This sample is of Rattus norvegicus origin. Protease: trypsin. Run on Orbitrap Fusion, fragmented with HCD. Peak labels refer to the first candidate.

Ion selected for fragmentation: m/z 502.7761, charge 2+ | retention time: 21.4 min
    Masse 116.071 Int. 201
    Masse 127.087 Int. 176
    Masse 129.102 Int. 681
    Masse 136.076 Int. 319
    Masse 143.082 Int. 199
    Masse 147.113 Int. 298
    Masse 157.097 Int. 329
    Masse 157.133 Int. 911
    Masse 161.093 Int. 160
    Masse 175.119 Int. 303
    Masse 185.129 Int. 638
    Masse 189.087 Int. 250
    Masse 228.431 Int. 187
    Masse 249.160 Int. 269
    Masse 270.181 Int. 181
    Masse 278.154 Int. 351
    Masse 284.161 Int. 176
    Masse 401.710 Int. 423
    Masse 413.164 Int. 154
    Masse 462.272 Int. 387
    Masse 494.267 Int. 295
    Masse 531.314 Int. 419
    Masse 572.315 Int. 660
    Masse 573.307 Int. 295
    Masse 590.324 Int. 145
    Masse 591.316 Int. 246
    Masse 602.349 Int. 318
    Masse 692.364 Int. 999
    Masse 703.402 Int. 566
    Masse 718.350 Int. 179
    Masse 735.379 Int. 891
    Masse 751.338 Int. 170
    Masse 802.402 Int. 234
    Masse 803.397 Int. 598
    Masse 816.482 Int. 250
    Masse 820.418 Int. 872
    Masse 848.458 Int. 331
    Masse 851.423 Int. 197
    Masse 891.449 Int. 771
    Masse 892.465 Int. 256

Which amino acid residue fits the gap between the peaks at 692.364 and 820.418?
With a residue mass of 128.059, glutamine (Q) matches the gap of 128.054.

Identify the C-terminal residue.
Lysine, i.e. K.

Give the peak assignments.
| m/z | ion |
|---|---|
| 129.10 | y1-H2O+ |
| 147.11 | y1+ |
| 157.13 | a2+ |
| 185.13 | b2+ |
| 278.15 | y2+ |
| 401.71 | y7-H2O++ |
| 462.27 | y4+ |
| 494.27 | precursor-NH3++ |
| 573.31 | y5-H2O+ |
| 591.32 | y5+ |
| 692.36 | y6+ |
| 802.40 | y7-H2O+ |
| 803.40 | y7-NH3+ |
| 820.42 | y7+ |
| 891.45 | y8+ |

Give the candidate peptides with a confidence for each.
LAQTEALMK [0.99]

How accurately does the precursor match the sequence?
Error in ppm: +0.4 (calculated m/z 502.7759).